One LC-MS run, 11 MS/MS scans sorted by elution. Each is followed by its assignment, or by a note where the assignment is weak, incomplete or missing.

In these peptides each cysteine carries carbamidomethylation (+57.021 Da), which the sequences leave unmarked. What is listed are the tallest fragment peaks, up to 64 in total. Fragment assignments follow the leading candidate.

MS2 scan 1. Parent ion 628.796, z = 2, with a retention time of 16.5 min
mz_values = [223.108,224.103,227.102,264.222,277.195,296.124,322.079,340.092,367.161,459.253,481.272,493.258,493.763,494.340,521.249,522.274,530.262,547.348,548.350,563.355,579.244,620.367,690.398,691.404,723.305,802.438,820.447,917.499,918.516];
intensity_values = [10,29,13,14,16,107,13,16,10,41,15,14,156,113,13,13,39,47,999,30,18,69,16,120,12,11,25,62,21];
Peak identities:
264.222	y2 +LK[Label:2H(4)]
620.367	y8
691.404	y9 +A
820.447	y10 +E
917.499	y11 +P
459.253	y11^2
340.092	b3 +ATS[Phospho]
802.438	y10-18
493.763	y12-98^2
322.079	b3-18
Likeliest peptide: ATS[Phospho]PEAGGGGGALK[Label:2H(4)] - 0.95
PTMs: phosphorylation on S3 and a SILAC label on K14
Protein match: Mitogen-activated protein kinase kinase kinase 1 (MAP3K1, Q13233)
Protein's organism: Homo sapiens

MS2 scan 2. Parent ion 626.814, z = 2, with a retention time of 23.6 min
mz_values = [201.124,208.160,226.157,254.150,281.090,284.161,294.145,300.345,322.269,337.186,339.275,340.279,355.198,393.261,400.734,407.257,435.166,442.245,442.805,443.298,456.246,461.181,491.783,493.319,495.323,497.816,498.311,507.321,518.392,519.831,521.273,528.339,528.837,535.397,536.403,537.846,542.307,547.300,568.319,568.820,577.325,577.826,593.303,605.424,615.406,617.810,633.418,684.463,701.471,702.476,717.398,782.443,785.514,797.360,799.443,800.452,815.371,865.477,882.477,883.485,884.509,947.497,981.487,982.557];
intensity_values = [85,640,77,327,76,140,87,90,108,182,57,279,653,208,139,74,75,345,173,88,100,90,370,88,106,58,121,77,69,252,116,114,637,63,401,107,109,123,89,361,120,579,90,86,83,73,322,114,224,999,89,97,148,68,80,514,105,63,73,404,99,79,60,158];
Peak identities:
208.160	y2 +GK[Label:2H(4)]
340.279	y3 +K[Label:2H(4)]
536.403	y5 +PV
800.452	y7 +PS[Phospho]
400.734	y7^2
322.269	y3-18
605.424	y6-98
702.476	y7-98
782.443	y7-18
883.485	y8-98
442.245	y8-98^2
982.557	y9-98
491.783	y9-98^2
542.307	y10-98^2
254.150	b3-18
355.198	b4-98
435.166	b4-18
815.371	b8-98
947.497	b9-98
577.826	precursor-98^2
617.810	precursor-18^2
201.124	int TV
281.090	int VT[Phospho]
461.181	int PS[Phospho]PV
593.303	int PS[Phospho]PVK[Label:2H(4)]
Likeliest peptide: ATVT[Phospho]PS[Phospho]PVK[Label:2H(4)]GK[Label:2H(4)] - 0.99
PTMs: phosphorylation on T4, phosphorylation on S6, a SILAC label on K9 and a SILAC label on K11
Protein match: Nuclear ubiquitous casein and cyclin-dependent kinase substrate 1 (NUCKS1, Q9H1E3)
Protein's organism: Homo sapiens

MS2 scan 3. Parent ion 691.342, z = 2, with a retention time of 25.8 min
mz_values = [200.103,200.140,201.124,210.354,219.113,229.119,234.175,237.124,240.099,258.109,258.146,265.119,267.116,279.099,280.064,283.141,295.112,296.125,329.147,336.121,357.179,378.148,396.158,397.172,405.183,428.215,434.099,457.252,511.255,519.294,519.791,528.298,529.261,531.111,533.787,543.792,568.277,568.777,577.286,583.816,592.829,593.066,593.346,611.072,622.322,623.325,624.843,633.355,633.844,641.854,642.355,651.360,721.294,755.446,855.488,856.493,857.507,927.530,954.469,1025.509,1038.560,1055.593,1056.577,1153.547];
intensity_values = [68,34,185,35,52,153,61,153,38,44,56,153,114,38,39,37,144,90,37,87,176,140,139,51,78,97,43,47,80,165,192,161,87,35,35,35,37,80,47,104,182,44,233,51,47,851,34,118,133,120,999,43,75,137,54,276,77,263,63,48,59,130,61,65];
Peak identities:
457.252	y3 +FER[Label:13C(6)]
721.294	y5 +PS[Phospho]
954.469	y7 +TK[Label:2H(4)]
1025.509	y8 +A
577.286	y9^2 +Q
229.119	b2 +VE
357.179	b3 +Q
428.215	b4 +A
529.261	b5 +T
623.325	y5-98
755.446	y6-98
856.493	y7-98
927.530	y8-98
1055.593	y9-98
528.298	y9-98^2
568.277	y9-18^2
568.777	y9-17^2
511.255	b5-18
201.124	a2
642.355	precursor-98^2
200.103	int QA
234.175	int TK[Label:2H(4)]
240.099	int EQ-18
258.109	int EQ
329.147	int EQA
Likeliest peptide: VEQATK[Label:2H(4)]PS[Phospho]FER[Label:13C(6)] - 0.99
PTMs: a SILAC label on K6, phosphorylation on S8 and a heavy SILAC label on R11
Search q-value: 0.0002
Protein match: RNA binding motif protein, X-linked-like-1 (RBMXL1, Q96E39)
Protein's organism: Homo sapiens

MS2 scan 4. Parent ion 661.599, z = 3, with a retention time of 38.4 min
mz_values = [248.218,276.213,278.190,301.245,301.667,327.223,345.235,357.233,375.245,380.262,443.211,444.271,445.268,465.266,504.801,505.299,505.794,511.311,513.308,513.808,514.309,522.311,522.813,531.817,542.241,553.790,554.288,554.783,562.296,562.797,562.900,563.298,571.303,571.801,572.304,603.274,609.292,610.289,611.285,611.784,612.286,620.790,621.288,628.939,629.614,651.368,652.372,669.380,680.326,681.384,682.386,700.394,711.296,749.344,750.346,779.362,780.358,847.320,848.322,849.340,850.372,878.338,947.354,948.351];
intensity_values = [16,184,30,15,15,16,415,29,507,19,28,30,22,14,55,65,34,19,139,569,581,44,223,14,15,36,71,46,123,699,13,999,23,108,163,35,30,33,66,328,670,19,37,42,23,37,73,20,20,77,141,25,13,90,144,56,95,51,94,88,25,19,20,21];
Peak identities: nothing assigned
Likeliest peptide: unidentified

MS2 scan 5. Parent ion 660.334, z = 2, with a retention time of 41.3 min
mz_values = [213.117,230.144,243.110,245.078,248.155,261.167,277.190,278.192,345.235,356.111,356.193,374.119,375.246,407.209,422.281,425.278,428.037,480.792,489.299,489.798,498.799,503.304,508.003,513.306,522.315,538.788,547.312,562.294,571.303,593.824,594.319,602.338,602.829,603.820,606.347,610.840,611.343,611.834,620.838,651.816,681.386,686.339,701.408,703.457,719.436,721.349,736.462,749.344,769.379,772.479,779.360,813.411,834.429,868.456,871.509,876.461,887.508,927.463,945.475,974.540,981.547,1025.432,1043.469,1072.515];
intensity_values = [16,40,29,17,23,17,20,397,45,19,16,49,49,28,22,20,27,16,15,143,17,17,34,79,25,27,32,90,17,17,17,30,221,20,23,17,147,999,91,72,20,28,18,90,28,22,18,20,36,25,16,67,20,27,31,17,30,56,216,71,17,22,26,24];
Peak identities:
422.281	y3 +QLR[Label:13C(6)]
703.457	y6 +PAI
1072.515	y9 +SDS[Phospho]
248.155	b2 +DK[Label:2H(4)]
772.479	y7-98
887.508	y8-98
974.540	y9-98
230.144	b2-18
611.343	precursor-98^2
651.816	precursor-17^2
Likeliest peptide: DK[Label:2H(4)]SDS[Phospho]PAIQLR[Label:13C(6)] - 0.75; alternatively DK[Label:2H(4)]S[Phospho]DSPAIQLR[Label:13C(6)] - 0.05
Same sequence; the site is what is uncertain.
Protein match: Paired amphipathic helix protein Sin3a (SIN3A, Q96ST3)
Protein's organism: Homo sapiens

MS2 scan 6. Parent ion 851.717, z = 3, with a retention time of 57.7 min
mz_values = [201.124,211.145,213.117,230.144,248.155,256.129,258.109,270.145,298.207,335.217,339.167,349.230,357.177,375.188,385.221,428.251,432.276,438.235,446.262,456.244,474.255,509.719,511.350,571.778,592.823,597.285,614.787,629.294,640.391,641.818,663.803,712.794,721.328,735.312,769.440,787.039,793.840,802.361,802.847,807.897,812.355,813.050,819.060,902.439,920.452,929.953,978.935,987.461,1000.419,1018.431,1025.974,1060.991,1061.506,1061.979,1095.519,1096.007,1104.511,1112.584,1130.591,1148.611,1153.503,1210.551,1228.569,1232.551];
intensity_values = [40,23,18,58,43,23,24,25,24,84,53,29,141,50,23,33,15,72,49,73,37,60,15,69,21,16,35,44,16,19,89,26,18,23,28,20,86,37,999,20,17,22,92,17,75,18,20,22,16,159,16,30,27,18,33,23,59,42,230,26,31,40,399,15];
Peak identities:
298.207	y2 +FK[Label:2H(4)]
641.818	y12^2
978.935	y18^2
1153.503	y21^2 +SFD
248.155	b2 +DK[Label:2H(4)]
597.285	b5 +SFD
802.847	b14^2
592.823	y12-98^2
807.897	y16-98^2
929.953	y18-98^2
987.461	y19-98^2
1060.991	y20-98^2
1104.511	y21-98^2
1210.551	y22-18^2
230.144	b2-18
712.794	b13-18^2
793.840	b14-18^2
819.060	precursor-98^3
Likeliest peptide: DK[Label:2H(4)]SFDDEESVDGNR[Label:13C(6)]PSSAAS[Phospho]AFK[Label:2H(4)] - 0.35; alternatively DK[Label:2H(4)]SFDDEESVDGNR[Label:13C(6)]PSS[Phospho]AASAFK[Label:2H(4)] - 0.30; alternatively DK[Label:2H(4)]SFDDEESVDGNR[Label:13C(6)]PS[Phospho]SAASAFK[Label:2H(4)] - 0.20
Same sequence; the site is what is uncertain.
Protein match: CLIP-associating protein 2 (CLASP2, O75122)
Protein's organism: Homo sapiens

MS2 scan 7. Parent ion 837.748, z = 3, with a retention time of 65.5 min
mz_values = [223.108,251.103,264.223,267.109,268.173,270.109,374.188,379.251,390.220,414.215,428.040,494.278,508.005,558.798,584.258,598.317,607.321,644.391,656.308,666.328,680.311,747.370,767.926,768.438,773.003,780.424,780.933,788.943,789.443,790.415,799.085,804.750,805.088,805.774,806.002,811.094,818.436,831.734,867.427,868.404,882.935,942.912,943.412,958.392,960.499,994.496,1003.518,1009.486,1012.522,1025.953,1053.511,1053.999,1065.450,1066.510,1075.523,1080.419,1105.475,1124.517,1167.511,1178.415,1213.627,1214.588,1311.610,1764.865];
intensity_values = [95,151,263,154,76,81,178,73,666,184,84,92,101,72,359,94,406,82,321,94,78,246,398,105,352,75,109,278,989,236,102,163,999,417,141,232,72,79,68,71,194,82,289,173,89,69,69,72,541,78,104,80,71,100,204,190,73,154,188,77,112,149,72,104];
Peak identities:
264.223	y2 +LK[Label:2H(4)]
379.251	y3 +D
494.278	y4 +D
666.328	y6 +GD
994.496	y9 +SQL
1214.588	y11 +GY
1764.865	y17
882.935	y17^2
1012.522	y19^2 +PR[Label:13C(6)]
747.370	b6
374.188	b6^2
1009.486	b19^2
1124.517	b21^2 +DD
1003.518	y19-18^2
390.220	b4-98
960.499	b19-98^2
1075.523	b21-98^2
805.088	precursor-98^3
831.734	precursor-18^3
Likeliest peptide: R[Label:13C(6)]GTS[Phospho]PR[Label:13C(6)]PPEGGLGYSQLGDDDLK[Label:2H(4)] - 0.90
PTMs: a heavy SILAC label on R1, phosphorylation on S4, a heavy SILAC label on R6 and a SILAC label on K23

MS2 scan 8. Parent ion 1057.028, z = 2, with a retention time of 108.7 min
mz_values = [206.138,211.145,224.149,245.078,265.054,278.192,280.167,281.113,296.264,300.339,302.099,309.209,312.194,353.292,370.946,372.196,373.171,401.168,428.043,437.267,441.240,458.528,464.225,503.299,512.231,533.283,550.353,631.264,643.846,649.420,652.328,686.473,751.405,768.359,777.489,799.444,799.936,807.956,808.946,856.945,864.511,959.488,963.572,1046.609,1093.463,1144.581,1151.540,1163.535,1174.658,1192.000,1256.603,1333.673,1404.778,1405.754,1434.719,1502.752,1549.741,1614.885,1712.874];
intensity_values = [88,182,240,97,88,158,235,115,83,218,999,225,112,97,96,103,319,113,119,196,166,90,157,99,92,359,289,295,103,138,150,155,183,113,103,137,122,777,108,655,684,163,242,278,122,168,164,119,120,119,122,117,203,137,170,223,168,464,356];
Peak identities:
309.209	y3 +SAK[Label:2H(4)]
437.267	y4 +Q
550.353	y5 +L
649.420	y6 +V
777.489	y7 +Q
864.511	y8 +S
963.572	y9 +V
1144.581	y10 +T[Phospho]
1502.752	y13 +TEQ
1712.874	y15 +PL
856.945	y15^2
302.099	b3 +GED
401.168	b4 +V
1046.609	y10-98
1174.658	y11-98
1404.778	y13-98
1614.885	y15-98
807.956	y15-98^2
1151.540	b11-98
373.171	a4
211.145	int PL
245.078	int ED
312.194	int PLT
Likeliest peptide: GEDVPLTEQT[Phospho]VSQVLQSAK[Label:2H(4)] - 0.95
PTMs: phosphorylation on T10 and a SILAC label on K19
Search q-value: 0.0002
Protein match: Coatomer subunit zeta-1 (COPZ1, P61923)
Protein's organism: Homo sapiens

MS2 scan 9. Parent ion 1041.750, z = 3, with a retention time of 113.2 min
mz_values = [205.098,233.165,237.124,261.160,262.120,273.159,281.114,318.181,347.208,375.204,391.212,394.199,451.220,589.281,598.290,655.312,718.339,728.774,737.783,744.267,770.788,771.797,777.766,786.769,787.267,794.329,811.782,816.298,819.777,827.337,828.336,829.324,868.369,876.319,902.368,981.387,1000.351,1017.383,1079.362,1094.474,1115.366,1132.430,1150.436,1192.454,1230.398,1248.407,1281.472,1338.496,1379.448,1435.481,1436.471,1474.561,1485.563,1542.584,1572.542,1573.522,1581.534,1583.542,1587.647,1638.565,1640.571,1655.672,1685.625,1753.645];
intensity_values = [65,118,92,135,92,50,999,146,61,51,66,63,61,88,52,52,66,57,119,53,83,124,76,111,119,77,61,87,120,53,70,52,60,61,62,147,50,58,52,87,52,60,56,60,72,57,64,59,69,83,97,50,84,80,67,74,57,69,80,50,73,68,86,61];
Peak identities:
1079.362	y8
1192.454	y9 +L
1435.481	b12
981.387	y8-98
1094.474	y9-98
Likeliest peptide: SEEEEEEDEDVDLAQALLDS[Phospho]EEENDR[Label:13C(6)] - 0.60

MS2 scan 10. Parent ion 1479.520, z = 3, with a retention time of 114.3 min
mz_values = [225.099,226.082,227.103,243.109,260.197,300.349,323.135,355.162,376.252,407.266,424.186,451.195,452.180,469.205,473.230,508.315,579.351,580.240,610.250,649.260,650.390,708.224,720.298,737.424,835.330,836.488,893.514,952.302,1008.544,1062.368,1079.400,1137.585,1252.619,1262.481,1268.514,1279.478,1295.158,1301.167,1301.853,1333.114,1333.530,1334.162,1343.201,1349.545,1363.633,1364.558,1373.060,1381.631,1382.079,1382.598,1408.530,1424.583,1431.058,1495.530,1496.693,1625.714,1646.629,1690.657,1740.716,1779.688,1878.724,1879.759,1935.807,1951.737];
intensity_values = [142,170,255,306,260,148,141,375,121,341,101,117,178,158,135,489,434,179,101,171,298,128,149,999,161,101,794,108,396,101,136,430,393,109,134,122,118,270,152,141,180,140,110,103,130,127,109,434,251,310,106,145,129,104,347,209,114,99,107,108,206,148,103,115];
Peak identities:
260.197	y2 +LK
407.266	y3 +F
508.315	y4 +T
579.351	y5 +A
650.390	y6 +A
737.424	y7 +S
836.488	y8 +V
893.514	y9 +G
1008.544	y10 +D
1137.585	y11 +E
1252.619	y12 +D
1381.631	y13 +E
1496.693	y14 +D
1625.714	y15 +E
243.109	b2 +QN
469.205	b4 +PE
1363.633	y13-18
225.099	b2-18
226.082	b2-17
323.135	b3-17
451.195	b4-18
452.180	b4-17
580.240	b5-17
1424.583	b13-98
227.103	int PE
355.162	int PEQ
708.224	int PEQS[Phospho]AD
Likeliest peptide: QNPEQS[Phospho]ADEDAEKNEEDS[Phospho]EGS[Phospho]S[Phospho]DEDEDEDGVSAATFLK - 0.80

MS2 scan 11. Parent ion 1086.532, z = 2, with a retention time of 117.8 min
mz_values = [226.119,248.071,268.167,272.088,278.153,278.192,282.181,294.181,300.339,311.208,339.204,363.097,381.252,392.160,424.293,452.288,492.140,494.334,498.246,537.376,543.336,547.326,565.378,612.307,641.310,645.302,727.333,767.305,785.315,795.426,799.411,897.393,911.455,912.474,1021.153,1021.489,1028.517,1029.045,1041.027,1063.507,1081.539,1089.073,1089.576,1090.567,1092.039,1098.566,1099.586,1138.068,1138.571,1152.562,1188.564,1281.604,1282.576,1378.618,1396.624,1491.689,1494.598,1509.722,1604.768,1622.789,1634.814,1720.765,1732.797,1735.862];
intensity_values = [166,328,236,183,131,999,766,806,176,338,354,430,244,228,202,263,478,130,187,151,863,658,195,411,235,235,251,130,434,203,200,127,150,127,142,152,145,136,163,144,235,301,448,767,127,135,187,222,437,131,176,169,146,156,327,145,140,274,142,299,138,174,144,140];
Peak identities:
612.307	y5
727.333	y6 +D
911.455	y8 +AL
1494.598	y13
1720.765	y15 +LL
226.119	b3 +APG
339.204	b4 +I
452.288	b5 +I
565.378	b6 +L
1152.562	y11-98
1281.604	y12-98
641.310	y12-98^2
1396.624	y13-98
1509.722	y14-98
1622.789	y15-98
311.208	a4
424.293	a5
537.376	a6
268.167	int PGI
381.252	int PGII
494.334	int PGIIL
Likeliest peptide: APGIILLDEATS[Phospho]ALDTSNER[Label:13C(6)] - 0.75; alternatively APGIILLDEAT[Phospho]SALDTSNER[Label:13C(6)] - 0.20
Same sequence; the site is what is uncertain.
Protein match: ATP-binding cassette sub-family B member 6 (ABCB6, Q9NP58)
Protein's organism: Homo sapiens

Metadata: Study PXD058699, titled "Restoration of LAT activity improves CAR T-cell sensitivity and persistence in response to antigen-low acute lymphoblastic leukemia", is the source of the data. Origin (species): Homo sapiens. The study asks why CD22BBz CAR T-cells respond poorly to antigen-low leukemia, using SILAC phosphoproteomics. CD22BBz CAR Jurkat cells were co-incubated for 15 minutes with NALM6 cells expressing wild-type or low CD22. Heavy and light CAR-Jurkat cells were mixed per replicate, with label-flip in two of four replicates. Conditions of this sample: strain: Jurkat (CD22BBz CAR clone) co-incubated with NALM6; material: cells; time: 15 min co-incubation; extract: phosphopeptides (TiO2 and Fe-NTA enrichment); fraction: high pH fraction 6. The proteins underwent trypsin digestion. Mass spectrometer Q Exactive HF-X, fragmentation HCD.